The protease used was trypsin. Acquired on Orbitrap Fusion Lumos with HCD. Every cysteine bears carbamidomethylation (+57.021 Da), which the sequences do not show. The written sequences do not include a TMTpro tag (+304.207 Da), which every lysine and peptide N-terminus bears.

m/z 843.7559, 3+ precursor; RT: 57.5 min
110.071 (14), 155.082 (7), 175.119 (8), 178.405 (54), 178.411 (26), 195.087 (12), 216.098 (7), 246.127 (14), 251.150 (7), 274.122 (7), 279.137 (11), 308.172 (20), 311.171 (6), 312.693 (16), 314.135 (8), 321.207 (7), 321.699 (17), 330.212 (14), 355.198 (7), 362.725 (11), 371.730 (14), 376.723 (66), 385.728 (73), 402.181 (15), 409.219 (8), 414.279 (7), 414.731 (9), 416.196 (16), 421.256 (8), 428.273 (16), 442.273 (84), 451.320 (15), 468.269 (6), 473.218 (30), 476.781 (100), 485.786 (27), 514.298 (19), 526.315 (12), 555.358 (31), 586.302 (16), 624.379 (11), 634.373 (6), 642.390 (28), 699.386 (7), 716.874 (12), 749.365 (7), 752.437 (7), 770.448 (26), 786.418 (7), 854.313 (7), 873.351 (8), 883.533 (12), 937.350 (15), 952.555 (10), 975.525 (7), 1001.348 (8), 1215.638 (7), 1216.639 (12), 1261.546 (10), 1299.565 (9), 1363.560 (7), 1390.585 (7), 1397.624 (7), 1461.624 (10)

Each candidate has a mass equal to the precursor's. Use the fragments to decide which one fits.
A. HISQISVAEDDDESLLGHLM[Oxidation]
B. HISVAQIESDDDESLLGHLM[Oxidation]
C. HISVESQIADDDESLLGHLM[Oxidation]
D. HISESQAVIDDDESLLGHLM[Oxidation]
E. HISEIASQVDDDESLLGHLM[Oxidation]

A, that is, HISQISVAEDDDESLLGHLM[Oxidation].

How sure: 95%
Lower-ranked matches: HISQISVAEDDDESLLGH[Oxidation]LM, 5%
Fragment matches for the first candidate: b6-H2O++ at 476.78, b1 at 442.27, b4++ at 385.73, b4-H2O++ at 376.72, b2 at 555.36, y4 at 473.22, b3 at 642.39, b6++ at 485.79, b4 at 770.45, internal-LGH at 308.17, b3++ at 321.70, y3 at 416.20, b3-H2O++ at 312.69, y5 at 586.30, imm(H) at 110.07, b5 at 883.53, internal-GH at 195.09, b7-H2O++ at 526.32, b3-H2O at 624.38, y2 at 279.14, b6-H2O at 952.56, y4-CH4SO at 409.22, internal-LLGH at 421.26, internal-HL at 251.15, internal-SQ at 216.10, y7 at 786.42, y6 at 699.39, a1 at 414.28, b4-H2O at 752.44